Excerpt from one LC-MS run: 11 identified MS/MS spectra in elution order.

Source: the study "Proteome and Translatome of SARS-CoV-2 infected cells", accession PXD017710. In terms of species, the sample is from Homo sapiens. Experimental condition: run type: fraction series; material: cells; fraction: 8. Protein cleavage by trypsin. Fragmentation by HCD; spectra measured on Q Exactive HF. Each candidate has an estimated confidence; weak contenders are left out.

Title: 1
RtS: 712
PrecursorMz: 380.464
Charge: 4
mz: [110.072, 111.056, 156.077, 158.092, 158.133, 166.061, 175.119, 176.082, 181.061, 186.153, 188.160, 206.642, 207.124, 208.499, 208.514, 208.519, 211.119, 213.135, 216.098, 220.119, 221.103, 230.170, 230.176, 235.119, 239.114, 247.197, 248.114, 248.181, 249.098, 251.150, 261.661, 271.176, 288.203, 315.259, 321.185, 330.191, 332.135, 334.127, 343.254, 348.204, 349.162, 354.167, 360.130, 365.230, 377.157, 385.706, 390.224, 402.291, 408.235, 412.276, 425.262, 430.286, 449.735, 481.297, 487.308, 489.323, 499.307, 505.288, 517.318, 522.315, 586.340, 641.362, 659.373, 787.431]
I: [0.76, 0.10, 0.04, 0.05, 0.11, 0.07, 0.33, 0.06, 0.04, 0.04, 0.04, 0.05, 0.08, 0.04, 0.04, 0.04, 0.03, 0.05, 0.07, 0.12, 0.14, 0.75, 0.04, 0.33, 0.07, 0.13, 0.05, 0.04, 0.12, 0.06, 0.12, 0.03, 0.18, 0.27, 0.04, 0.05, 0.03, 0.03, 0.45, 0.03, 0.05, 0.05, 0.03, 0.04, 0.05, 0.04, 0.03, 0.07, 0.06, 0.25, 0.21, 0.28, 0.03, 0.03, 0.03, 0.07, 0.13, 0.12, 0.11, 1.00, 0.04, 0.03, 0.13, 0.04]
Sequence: [TMT6plex]-ISSSQQHPHLR
Estimated confidence: 0.99
From protein: Neurofibromin (NF1, P21359)
What each peak is: imm. H (110.072), y1-NH3 (158.092), y1 (175.119), internal HP-CO (207.124), y3 2+ (213.135), internal SQ (216.098), whole tag (230.170), internal HP (235.119), internal HL (251.150), y4 2+ (261.661), y2-NH3 (271.176), y2 (288.203), a1 (315.259), y5 2+ (330.191), b1 (343.254), internal PHL (348.204), y6-NH3 2+ (385.706), a2 (402.291), y3-NH3 (408.235), b2-H2O (412.276), y3 (425.262), b2 (430.286), y7-NH3 2+ (449.735), a3 (489.323), b3-H2O (499.307), y4-NH3 (505.288), b3 (517.318), y4 (522.315), b4-H2O (586.340), y5 (659.373), y6 (787.431)

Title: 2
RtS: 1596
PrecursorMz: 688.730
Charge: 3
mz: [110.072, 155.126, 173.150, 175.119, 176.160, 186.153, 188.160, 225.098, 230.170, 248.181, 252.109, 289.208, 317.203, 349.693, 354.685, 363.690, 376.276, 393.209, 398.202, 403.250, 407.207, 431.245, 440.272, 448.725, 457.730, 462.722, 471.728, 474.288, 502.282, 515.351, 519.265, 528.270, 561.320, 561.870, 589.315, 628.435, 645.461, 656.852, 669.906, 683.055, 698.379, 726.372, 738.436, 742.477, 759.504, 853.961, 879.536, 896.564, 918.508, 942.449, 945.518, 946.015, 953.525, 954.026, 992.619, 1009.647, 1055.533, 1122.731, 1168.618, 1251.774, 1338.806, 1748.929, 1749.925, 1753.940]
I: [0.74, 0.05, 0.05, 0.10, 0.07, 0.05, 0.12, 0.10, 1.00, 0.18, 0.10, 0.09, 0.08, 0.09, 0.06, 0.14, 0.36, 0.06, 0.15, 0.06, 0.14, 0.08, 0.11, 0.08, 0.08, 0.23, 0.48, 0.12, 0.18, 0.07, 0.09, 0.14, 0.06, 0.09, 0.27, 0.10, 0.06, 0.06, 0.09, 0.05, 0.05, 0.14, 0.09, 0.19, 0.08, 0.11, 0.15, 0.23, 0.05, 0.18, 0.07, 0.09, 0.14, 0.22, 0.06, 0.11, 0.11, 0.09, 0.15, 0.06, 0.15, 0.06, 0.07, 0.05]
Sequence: [TMT6plex]-SGGASHSELIHNLRK[TMT6plex]
Estimated confidence: 0.99
From protein: Protein-L-isoaspartate(D-aspartate) O-methyltransferase (PCMT1, P22061)
What each peak is: imm. H (110.072), internal SH (225.098), whole tag (230.170), internal HN (252.109), a1 (289.208), b1 (317.203), b6-H2O 2+ (354.685), b6 2+ (363.690), y1 (376.276), b7-H2O 2+ (398.202), a3 (403.250), b7 2+ (407.207), b3 (431.245), y5-NH3 2+ (440.272), b8-H2O 2+ (462.722), b8 2+ (471.728), a4 (474.288), b4 (502.282), y2-NH3 (515.351), b9-H2O 2+ (519.265), b9 2+ (528.270), a5 (561.320), y7 2+ (561.870), b5 (589.315), y3-NH3 (628.435), y3 (645.461), y9 2+ (669.906), precursor-NH3 3+ (683.055), a6 (698.379), b6 (726.372), y10 2+ (738.436), y4-NH3 (742.477), y4 (759.504), y5-NH3 (879.536), y5 (896.564), b8 (942.449), y6-NH3 (992.619), y6 (1009.647), b9 (1055.533), y7 (1122.731), b10 (1168.618), y8 (1251.774), y9 (1338.806)

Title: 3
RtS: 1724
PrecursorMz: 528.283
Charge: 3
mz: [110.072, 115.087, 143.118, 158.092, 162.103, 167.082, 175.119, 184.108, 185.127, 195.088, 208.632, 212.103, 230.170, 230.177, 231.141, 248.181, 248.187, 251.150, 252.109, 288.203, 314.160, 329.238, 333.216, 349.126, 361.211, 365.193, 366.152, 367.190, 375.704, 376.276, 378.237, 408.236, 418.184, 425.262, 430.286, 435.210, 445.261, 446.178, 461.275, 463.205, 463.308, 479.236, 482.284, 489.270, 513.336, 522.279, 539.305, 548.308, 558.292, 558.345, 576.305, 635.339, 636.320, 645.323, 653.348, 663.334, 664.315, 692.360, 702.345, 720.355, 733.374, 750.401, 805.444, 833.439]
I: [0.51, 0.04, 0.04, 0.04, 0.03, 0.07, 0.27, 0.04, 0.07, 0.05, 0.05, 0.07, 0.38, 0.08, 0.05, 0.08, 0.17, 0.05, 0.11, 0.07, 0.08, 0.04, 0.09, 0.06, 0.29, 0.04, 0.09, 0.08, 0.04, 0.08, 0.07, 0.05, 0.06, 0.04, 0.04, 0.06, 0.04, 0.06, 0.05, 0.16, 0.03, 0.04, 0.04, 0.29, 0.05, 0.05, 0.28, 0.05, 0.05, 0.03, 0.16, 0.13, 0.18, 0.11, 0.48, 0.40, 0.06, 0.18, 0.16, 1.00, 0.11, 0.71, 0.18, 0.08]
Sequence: [TMT6plex]-MQSSGIPNGGHIR
Estimated confidence: 0.99
From protein: E3 ubiquitin-protein ligase UBR4 (UBR4, Q5T4S7)
What each peak is: imm. H (110.072), y1-NH3 (158.092), y1 (175.119), internal PN-CO (184.108), internal GH (195.088), internal PN (212.103), whole tag (230.170), internal HI (251.150), internal GGH (252.109), y2 (288.203), a1 (333.216), b1 (361.211), internal GGHI (365.193), internal NGGH (366.152), y7-NH3 2+ (367.190), y7 2+ (375.704), y3-NH3 (408.236), y3 (425.262), a2 (461.275), internal PNGGH (463.205), y4 (482.284), b2 (489.270), precursor-H2O 3+ (522.279), y5 (539.305), a3 (548.308), b3-H2O (558.292), b3 (576.305), a4 (635.339), y6-NH3 (636.320), b4-H2O (645.323), y6 (653.348), b4 (663.334), a5 (692.360), b5-H2O (702.345), b5 (720.355), y7-NH3 (733.374), y7 (750.401), a6 (805.444), b6 (833.439)

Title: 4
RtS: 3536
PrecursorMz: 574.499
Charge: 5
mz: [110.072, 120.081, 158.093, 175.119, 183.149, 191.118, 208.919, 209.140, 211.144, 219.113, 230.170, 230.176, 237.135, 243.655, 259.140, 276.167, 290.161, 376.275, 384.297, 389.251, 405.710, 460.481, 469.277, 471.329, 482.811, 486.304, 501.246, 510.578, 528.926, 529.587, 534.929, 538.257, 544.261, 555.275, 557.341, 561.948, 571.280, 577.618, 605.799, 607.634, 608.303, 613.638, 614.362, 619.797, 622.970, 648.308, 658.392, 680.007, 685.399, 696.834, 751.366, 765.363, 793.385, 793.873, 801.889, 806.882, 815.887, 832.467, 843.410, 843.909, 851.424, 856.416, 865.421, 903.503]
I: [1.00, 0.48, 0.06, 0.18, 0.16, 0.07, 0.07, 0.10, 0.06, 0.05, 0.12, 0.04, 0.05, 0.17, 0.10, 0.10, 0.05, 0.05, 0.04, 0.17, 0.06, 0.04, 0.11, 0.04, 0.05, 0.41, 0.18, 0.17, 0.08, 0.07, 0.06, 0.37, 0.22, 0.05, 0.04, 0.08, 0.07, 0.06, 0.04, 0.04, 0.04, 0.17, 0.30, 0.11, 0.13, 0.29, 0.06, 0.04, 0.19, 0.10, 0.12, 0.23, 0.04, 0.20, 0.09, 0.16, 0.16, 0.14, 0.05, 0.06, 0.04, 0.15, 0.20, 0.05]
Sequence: [TMT6plex]-C[Carbamidomethyl]TYRPAMEGPHTVHVAFAGAPITR
Estimated confidence: 0.99
From protein: Filamin-C (FLNC, Q14315)
What each peak is: imm. H (110.072), imm. F (120.081), y1-NH3 (158.093), y1 (175.119), internal PI-CO (183.149), internal AF-CO (191.118), internal VH-CO (209.140), internal PI (211.144), internal AF (219.113), whole tag (230.170), internal VH (237.135), y4 2+ (243.655), y2-NH3 (259.140), y2 (276.167), y3 (389.251), b4 2+ (405.710), y4-NH3 (469.277), y4 (486.304), b11 3+ (510.578), b12 3+ (544.261), b7 2+ (555.275), y5 (557.341), y6 (614.362), b8 2+ (619.797), b14 3+ (622.970), b9 2+ (648.308), y7 (685.399), b10 2+ (696.834), b11 2+ (765.363), b4-NH3 (793.385), b12-H2O 2+ (806.882), b12 2+ (815.887), y8 (832.467), b13-H2O 2+ (856.416), b13 2+ (865.421), y9 (903.503)

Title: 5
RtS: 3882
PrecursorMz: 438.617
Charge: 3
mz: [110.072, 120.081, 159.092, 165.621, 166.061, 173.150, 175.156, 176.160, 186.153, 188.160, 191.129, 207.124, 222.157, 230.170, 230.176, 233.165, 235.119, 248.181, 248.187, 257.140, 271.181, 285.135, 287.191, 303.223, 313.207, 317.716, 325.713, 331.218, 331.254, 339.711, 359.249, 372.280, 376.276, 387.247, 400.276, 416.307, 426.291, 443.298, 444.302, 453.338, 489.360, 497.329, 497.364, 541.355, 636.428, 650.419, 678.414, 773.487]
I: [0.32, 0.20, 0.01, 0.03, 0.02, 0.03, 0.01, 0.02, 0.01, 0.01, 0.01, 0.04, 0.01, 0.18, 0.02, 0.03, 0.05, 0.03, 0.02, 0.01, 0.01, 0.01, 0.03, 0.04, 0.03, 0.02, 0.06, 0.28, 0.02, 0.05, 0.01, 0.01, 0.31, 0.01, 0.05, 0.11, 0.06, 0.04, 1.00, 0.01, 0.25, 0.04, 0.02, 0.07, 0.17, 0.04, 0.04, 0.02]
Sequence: [TMT6plex]-TLPHFIK[TMT6plex]
Estimated confidence: 0.99
From protein: DNA-directed RNA polymerase II subunit RPB1 (POLR2A, P24928)
What each peak is: imm. H (110.072), imm. F (120.081), internal PH-CO (207.124), whole tag (230.170), internal PH (235.119), internal HF-CO (257.140), internal HF (285.135), a1 (303.223), b1 (331.218), b4 2+ (339.711), y1-NH3 (359.249), y1 (376.276), y4 2+ (387.247), a2 (416.307), b2-H2O (426.291), b2 (444.302), y2 (489.360), b3 (541.355), y3 (636.428), a4 (650.419), b4 (678.414), y4 (773.487)

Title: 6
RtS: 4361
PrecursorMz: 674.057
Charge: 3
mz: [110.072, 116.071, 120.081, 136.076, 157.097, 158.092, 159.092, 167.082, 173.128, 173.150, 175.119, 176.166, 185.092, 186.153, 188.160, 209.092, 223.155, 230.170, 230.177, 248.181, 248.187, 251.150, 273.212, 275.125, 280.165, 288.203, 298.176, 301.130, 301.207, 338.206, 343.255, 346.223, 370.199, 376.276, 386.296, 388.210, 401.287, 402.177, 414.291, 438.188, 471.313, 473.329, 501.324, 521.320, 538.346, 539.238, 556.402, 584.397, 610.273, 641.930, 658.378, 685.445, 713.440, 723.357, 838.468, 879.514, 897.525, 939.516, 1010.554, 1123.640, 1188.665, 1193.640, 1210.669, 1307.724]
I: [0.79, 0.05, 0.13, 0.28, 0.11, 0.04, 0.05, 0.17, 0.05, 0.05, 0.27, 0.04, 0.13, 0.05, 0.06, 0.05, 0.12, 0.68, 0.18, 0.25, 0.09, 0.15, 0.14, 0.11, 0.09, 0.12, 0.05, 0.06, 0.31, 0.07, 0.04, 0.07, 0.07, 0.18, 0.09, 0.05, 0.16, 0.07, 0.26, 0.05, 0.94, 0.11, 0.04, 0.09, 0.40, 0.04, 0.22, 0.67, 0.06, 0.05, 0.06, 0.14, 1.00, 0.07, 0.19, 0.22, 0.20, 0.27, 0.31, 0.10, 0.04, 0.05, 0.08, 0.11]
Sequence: [TMT6plex]-AIGIEPSLATYHHIIR
Estimated confidence: 0.99
From protein: Small ribosomal subunit protein mS39 (PTCD3, Q96EY7)
What each peak is: imm. H (110.072), imm. Y (136.076), internal PS-CO (157.097), y1-NH3 (158.092), internal PS-H2O (167.082), y1 (175.119), internal PS (185.092), internal HI-CO (223.155), whole tag (230.170), internal HI (251.150), a1 (273.212), internal HH (275.125), internal PSL-H2O (280.165), y2 (288.203), internal PSL (298.176), internal YH (301.130), b1 (301.207), y5 2+ (338.206), a2 (386.296), internal HHI (388.210), y3 (401.287), internal TYH (402.177), b2 (414.291), internal YHH (438.188), b3 (471.313), y4-NH3 (521.320), y4 (538.346), internal TYHH (539.238), a4 (556.402), b4 (584.397), y5-NH3 (658.378), a5 (685.445), b5 (713.440), y6 (838.468), b7-H2O (879.514), b7 (897.525), y7 (939.516), y8 (1010.554), y9 (1123.640), y10-NH3 (1193.640), y10 (1210.669), y11 (1307.724)

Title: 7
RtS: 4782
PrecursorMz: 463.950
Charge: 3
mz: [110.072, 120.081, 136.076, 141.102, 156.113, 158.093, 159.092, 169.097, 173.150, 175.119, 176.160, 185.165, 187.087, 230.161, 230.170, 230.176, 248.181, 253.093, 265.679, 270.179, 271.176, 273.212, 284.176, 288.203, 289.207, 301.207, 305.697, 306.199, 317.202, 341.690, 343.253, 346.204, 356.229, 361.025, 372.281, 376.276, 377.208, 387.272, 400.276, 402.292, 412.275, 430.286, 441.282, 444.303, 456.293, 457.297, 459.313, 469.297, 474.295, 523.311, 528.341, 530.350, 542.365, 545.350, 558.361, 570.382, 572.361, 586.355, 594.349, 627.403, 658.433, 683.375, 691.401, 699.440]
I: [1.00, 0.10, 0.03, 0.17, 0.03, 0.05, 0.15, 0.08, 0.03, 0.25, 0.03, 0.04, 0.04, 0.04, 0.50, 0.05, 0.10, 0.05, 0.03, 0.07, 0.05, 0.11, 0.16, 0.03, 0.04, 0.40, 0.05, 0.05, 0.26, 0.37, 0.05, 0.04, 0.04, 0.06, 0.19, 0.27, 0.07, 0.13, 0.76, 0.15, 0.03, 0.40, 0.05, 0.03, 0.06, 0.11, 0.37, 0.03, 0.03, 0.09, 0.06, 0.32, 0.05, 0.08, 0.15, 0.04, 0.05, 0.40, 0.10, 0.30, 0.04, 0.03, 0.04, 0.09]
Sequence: [TMT6plex]-AVWLPAM[Oxidation]K[TMT6plex]
Estimated confidence: 0.99
From protein: AP-1 complex subunit beta-1 (AP1B1, Q10567)
What each peak is: imm. W (159.092), whole tag (230.170), a1 (273.212), b1 (301.207), y4 2+ (346.204), a2 (372.281), y1 (376.276), b2 (400.276), y2-CH4SO (459.313), y2 (523.311), y3-CH4SO (530.350), a3 (558.361), b3 (586.355), y3 (594.349), y4-CH4SO (627.403), y4 (691.401), b4 (699.440)

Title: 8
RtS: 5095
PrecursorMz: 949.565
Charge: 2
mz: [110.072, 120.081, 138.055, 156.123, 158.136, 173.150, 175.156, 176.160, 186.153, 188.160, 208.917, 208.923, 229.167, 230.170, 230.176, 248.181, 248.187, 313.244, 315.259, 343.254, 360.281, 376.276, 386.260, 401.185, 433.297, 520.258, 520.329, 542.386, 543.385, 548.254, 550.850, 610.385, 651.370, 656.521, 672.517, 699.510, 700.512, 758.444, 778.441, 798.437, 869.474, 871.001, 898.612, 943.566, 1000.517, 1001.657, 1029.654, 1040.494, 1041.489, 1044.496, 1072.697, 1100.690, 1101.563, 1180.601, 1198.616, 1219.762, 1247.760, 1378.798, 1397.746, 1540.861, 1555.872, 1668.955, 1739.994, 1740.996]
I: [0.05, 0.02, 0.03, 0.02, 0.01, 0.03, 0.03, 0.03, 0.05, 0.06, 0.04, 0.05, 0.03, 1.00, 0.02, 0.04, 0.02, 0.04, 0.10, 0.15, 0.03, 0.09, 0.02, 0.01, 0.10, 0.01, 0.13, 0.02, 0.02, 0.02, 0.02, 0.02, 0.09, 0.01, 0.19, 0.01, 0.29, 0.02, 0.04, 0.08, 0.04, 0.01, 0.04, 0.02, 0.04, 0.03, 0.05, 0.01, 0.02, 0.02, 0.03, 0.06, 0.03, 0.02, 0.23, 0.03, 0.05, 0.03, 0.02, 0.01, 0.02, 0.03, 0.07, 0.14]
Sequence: [TMT6plex]-LK[TMT6plex]PTMAFMSGK[TMT6plex]
Estimated confidence: 0.99
From protein: Hydroxysteroid dehydrogenase-like protein 2 (HSDL2, Q6YN16)
What each peak is: imm. F (120.081), whole tag (230.170), a1 (315.259), b1 (343.254), y1 (376.276), internal PTMA (401.185), y2 (433.297), y3 (520.329), internal PTMAF (548.254), b6 2+ (550.850), y4 (651.370), a2 (672.517), b2 (700.512), y10 2+ (778.441), y5 (798.437), y6 (869.474), b4 (898.612), y7 (1000.517), a5 (1001.657), b5 (1029.654), a6 (1072.697), b6 (1100.690), y8 (1101.563), y9-H2O (1180.601), y9 (1198.616), a7 (1219.762), b7 (1247.760), b8 (1378.798), y10 (1555.872)

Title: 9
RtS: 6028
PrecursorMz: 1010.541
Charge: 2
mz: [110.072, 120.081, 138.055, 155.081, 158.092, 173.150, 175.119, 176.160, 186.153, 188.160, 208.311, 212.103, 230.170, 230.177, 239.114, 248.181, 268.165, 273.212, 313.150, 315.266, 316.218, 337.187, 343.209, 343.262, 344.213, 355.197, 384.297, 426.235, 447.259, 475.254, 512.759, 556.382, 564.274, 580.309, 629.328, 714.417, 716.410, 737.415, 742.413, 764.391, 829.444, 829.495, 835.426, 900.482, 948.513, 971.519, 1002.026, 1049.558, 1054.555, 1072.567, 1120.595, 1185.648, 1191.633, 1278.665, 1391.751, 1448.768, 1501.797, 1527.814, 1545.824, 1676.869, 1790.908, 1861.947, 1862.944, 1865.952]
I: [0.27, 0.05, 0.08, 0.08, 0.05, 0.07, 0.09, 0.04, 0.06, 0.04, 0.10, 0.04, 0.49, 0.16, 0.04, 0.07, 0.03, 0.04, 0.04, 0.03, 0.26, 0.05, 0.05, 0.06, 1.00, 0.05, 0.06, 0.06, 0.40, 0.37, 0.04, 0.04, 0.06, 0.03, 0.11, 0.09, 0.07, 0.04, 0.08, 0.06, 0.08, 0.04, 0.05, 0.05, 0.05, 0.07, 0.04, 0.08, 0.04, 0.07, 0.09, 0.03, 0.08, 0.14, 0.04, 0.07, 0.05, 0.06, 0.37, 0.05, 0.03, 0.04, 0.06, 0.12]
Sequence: [TMT6plex]-NMPGLSAATLASLGGTSSR
Estimated confidence: 0.99
From protein: Leucine-rich repeat flightless-interacting protein 1 (LRRFIP1, Q32MZ4)
What each peak is: internal PG (155.081), y1-NH3 (158.092), y1 (175.119), whole tag (230.170), internal PGL (268.165), a1 (316.218), b1 (344.213), internal PGLS (355.197), internal PGLSA (426.235), a2 (447.259), b2 (475.254), y6 (564.274), b4 (629.328), a5 (714.417), b5 (742.413), y8 (764.391), b6 (829.444), y9 (835.426), b7 (900.482), y10 (948.513), b8 (971.519), precursor-NH3 2+ (1002.026), y11 (1049.558), b9-H2O (1054.555), b9 (1072.567), y12 (1120.595), b10 (1185.648), y13 (1191.633), y14 (1278.665), y15 (1391.751), y16 (1448.768), y17-H2O (1527.814), y17 (1545.824), y18 (1676.869)

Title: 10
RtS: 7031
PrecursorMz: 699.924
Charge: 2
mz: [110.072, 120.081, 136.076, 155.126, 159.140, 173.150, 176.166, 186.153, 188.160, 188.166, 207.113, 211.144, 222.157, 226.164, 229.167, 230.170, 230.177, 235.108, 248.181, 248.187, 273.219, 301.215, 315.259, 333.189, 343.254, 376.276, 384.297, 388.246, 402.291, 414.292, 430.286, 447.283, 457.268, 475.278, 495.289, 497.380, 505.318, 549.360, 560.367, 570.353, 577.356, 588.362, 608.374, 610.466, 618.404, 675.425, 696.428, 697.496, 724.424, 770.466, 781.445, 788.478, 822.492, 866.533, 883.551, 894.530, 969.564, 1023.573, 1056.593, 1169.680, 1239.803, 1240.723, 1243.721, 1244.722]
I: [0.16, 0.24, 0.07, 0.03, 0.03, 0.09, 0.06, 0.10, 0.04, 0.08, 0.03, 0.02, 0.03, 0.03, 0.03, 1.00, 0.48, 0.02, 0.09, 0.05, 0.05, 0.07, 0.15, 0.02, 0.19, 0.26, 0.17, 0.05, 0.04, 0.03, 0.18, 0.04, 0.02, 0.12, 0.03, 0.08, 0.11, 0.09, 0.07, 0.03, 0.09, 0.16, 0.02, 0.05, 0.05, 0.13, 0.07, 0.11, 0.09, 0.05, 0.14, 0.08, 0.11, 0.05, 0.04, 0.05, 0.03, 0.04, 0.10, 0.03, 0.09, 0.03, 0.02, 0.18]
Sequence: [TMT6plex]-LSFFGLEK[TMT6plex]
Estimated confidence: 0.99
From protein: Zinc transporter ZIP10 (SLC39A10, Q9ULF5)
What each peak is: imm. F (120.081), whole tag (230.170), a1 (315.259), b1 (343.254), y1 (376.276), a2 (402.291), b2 (430.286), y2 (505.318), a3 (549.360), b3 (577.356), y3 (618.404), y4 (675.425), a4 (696.428), b4 (724.424), b5 (781.445), y5 (822.492), a6 (866.533), b6 (894.530), y6 (969.564), b7 (1023.573), y7 (1056.593)

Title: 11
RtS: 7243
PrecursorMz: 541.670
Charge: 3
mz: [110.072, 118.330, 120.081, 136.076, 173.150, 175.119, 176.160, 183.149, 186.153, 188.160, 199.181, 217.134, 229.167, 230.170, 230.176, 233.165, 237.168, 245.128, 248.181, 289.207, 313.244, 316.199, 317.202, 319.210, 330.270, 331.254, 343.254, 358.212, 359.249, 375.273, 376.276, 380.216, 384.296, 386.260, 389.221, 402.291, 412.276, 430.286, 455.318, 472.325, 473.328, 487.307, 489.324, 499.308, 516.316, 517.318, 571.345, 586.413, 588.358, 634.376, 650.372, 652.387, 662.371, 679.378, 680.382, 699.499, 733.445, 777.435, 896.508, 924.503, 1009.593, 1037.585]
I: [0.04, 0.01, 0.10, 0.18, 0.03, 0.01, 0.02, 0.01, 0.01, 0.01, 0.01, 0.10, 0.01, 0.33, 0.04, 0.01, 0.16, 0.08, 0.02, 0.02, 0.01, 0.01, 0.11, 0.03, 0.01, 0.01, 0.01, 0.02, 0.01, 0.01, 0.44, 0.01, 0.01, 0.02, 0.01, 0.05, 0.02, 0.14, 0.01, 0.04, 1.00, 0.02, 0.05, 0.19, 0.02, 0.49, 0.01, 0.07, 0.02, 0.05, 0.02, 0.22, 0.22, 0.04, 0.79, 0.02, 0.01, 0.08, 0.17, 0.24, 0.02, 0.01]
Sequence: [TMT6plex]-SLSYPFLLPK[TMT6plex]
Estimated confidence: 0.99
From protein: Phospholipase D1 (PLD1, Q13393)
What each peak is: imm. F (120.081), imm. Y (136.076), internal PF-CO (217.134), whole tag (230.170), y2 2+ (237.168), internal PF (245.128), a1 (289.207), b1 (317.202), internal PFL (358.212), y1-NH3 (359.249), y1 (376.276), a2 (402.291), b2-H2O (412.276), b2 (430.286), y2-H2O (455.318), y2 (473.328), a3 (489.324), b3-H2O (499.308), b3 (517.318), y3 (586.413), y8-H2O 2+ (588.358), a4 (652.387), b4-H2O (662.371), b4 (680.382), y4 (699.499), b5 (777.435), a6 (896.508), b6 (924.503), a7 (1009.593), b7 (1037.585)